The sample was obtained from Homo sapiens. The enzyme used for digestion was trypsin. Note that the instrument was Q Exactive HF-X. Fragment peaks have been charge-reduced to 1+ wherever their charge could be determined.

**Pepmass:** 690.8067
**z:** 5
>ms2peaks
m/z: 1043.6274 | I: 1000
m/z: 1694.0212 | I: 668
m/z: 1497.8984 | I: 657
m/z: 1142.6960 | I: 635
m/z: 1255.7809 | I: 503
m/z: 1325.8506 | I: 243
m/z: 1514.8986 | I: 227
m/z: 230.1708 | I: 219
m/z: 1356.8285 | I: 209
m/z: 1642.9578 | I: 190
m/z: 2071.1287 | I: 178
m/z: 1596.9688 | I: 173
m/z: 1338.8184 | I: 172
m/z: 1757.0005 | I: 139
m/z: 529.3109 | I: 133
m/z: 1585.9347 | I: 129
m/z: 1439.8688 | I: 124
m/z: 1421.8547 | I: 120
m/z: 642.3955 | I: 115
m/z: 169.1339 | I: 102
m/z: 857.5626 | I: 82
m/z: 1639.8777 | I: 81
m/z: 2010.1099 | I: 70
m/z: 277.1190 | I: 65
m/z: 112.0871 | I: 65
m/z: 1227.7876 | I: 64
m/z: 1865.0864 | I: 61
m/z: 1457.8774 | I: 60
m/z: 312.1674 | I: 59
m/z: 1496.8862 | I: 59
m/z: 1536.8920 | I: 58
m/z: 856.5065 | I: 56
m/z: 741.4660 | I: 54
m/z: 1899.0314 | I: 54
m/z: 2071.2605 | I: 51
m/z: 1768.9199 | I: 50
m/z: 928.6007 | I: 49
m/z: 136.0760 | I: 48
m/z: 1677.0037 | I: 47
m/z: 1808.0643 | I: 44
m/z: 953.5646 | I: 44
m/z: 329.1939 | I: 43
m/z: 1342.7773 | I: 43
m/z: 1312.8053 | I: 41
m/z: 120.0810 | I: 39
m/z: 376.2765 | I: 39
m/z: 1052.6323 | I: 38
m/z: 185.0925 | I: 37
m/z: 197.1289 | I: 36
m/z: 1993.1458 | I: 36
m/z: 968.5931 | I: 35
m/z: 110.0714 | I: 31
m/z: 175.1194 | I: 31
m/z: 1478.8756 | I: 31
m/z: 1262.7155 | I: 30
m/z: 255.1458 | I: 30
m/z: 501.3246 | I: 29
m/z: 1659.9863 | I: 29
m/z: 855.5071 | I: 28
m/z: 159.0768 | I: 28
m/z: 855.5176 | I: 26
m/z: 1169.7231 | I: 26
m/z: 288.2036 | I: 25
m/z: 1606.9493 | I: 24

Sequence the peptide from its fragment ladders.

The 5+ precursor ion, m/z 690.8067, has neutral mass 3448.997 Da.

We read the y series from the C-terminus, starting from water plus a proton (19.018):
y1 175.1194: +156.1016 = R
y3 329.1939: +154.0745 = a gap that may be G + P (this step gives no order)
y5 529.3109: +200.1170 = a gap that may be L/I + S, or T + V (this step gives no order)
y6 642.3955: +113.0846 = L/I
y7 741.4660: +99.0705 = V
y8 855.5071: +114.0411 = N
y9 968.5931: +113.0860 = L/I
y10 1325.8506: +357.2575 = K(+229.16)
y12 1497.8984: +172.0478 = a gap that may be D + G (this step gives no order)
y13 1596.9688: +99.0704 = V
y14 1694.0212: +97.0524 = P
y15 1808.0643: +114.0431 = N
y16 1865.0864: +57.0221 = G
y(n) 1993.1458: +128.0594 = a gap that may be Q, or A + G (this step gives no order)
Beyond the last y ion, up to the whole peptide (MH+): 1456.86 = a gap of unknown composition

b series read N-terminus first; origin at a proton (1.007):
b(n) 857.5626: +856.5553 = a gap of unknown composition
b(n) 928.6007: +71.0381 = A
b(n) 1043.6274: +115.0267 = D
b(n) 1142.6960: +99.0686 = V
b(n) 1255.7809: +113.0849 = L/I
b(n) 1356.8285: +101.0476 = T
b(n) 1457.8774: +101.0489 = T
b(n) 1514.8986: +57.0212 = G
b(n) 1585.9347: +71.0361 = A
b(n) 1642.9578: +57.0231 = G
b(n) 1757.0005: +114.0427 = N

From these steps alone: {856.5553}ADVLTTGAGNPV{172.0478}K[+229.1629]LNVL{200.1170}{154.0745}R. Mass does not tell L from I, so L stands for either.

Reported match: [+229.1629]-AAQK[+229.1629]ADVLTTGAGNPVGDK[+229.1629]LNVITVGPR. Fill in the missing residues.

- [+229.1629]-AAQK[+229.1629]: calculated 856.554, observed 856.5553
- GD: calculated 172.048, observed 172.0478
- TV: calculated 200.116, observed 200.1170
- GP: calculated 154.074, observed 154.0745
Whole peptide: calculated 3448.997 Da, measured 3448.997.

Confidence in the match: 99%
Labelled peaks:
112.0871	immonium R-NH3
159.0768	int. TG
169.1339	int. PV-CO
175.1194	y1
197.1289	int. PV
230.1708	tag ion
255.1458	y2-NH3
312.1674	y3-NH3
329.1939	y3
529.3109	y5
642.3955	y6
741.4660	y7
855.5071	y8
857.5626	b4
928.6007	b5
968.5931	y9
1043.6274	b6
1142.6960	b7
1227.7876	a8
1255.7809	b8
1325.8506	y10
1338.8184	b9-H2O
1356.8285	b9
1439.8688	b10-H2O
1457.8774	b10
1496.8862	b11-H2O
1497.8984	y12
1514.8986	b11
1585.9347	b12
1596.9688	y13
1642.9578	b13
1677.0037	y14-NH3
1694.0212	y14
1757.0005	b14
1808.0643	y15
1865.0864	y16
1993.1458	y18